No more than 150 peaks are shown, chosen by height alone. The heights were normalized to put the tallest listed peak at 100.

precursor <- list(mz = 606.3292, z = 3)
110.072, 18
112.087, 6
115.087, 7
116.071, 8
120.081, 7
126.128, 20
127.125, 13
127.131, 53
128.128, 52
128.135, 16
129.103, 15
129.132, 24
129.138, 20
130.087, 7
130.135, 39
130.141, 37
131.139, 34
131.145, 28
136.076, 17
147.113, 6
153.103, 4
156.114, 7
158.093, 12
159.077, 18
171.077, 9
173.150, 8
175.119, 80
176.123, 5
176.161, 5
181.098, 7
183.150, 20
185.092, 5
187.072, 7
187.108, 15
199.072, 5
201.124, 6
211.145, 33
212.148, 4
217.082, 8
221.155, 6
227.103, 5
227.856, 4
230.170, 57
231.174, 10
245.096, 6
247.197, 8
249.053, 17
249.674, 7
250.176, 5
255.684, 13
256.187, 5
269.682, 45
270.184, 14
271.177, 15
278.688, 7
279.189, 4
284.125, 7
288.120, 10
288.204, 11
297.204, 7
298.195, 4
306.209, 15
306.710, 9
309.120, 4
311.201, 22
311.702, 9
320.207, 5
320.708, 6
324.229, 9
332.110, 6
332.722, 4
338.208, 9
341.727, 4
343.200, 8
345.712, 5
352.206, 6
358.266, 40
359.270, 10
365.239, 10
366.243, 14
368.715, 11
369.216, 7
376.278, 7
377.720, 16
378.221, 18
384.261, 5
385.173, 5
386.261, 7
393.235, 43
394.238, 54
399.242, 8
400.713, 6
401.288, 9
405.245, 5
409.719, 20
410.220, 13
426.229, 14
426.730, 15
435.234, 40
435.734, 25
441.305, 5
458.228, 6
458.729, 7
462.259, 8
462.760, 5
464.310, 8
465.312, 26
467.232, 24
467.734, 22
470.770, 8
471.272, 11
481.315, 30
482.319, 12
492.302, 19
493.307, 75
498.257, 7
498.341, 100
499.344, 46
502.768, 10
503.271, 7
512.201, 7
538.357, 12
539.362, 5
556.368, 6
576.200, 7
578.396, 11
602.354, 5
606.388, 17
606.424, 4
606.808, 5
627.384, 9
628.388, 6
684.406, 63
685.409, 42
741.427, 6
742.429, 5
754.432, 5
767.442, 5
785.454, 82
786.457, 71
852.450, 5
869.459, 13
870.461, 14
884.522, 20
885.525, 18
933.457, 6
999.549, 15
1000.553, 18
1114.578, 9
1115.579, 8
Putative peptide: (+229.16)-KPM(+15.99)TDDVTGEPLIR (probable, 95%)
Formula: C75[13C]4H134N19[15N]O26S; Error: +3.0 ppm; Explained intensity: 59%; Cleavages seen: 12 of 13; Organism: Drosophila melanogaster; Precursor neutral mass: 1815.966 Da; Order not shown by the fragments: P2-M3
Explained peaks: imm. R-17 at 112.087; tag reporter at 126.128; tag reporter at 127.125; tag reporter at 127.131; tag reporter at 128.128; tag reporter at 128.135; tag reporter at 129.132; tag reporter at 129.138; tag reporter at 130.135; tag reporter at 130.141; tag reporter at 131.139; tag reporter at 131.145; y1-17 at 158.093; y1 at 175.119; y1 isotope at 176.123; intact tag at 230.170; intact tag isotope at 231.174; y4^2 at 249.674; y2-17 at 271.177; int(GEP) at 284.125; int(TGE) at 288.120; y2 at 288.204; int(PLI) at 324.229; int(TDD) at 332.110; b4-18^2 at 343.200; b4^2 at 352.206; b1 at 358.266; b1 isotope at 359.270; y3-17 at 384.261; int(TGEP) at 385.173; y7^2 at 393.235; b5-18^2 at 400.713; y3 at 401.288; b5^2 at 409.719; b5^2 isotope at 410.220; b6-18^2 at 458.228; b6-18^2 isotope at 458.729; b6^2 at 467.232; b6^2 isotope at 467.734; y4-17 at 481.315; y4-17 isotope at 482.319; y4 at 498.341; y4 isotope at 499.344; b3-64 at 538.357; b3-64 isotope at 539.362; int(PM(+15.99)TDD) at 576.200; b3 at 602.354; y5 at 627.384; y5 isotope at 628.388; y6 at 684.406; y6 isotope at 685.409; b5-64 at 754.432; y7-18 at 767.442; y7 at 785.454; y7 isotope at 786.457; b6-64 at 869.459; b6-64 isotope at 870.461; y8 at 884.522; y8 isotope at 885.525; b6 at 933.457; y9 at 999.549; y9 isotope at 1000.553; y10 at 1114.578; y10 isotope at 1115.579

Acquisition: Taxonomy: Drosophila melanogaster. Sample conditions: extract: iPOND streptavidin pull-down of EdU-labelled nascent chromatin; multiplexed conditions: EdU pulse and thymidine chase replicates. Digested with trypsin. The method of fragmentation was HCD.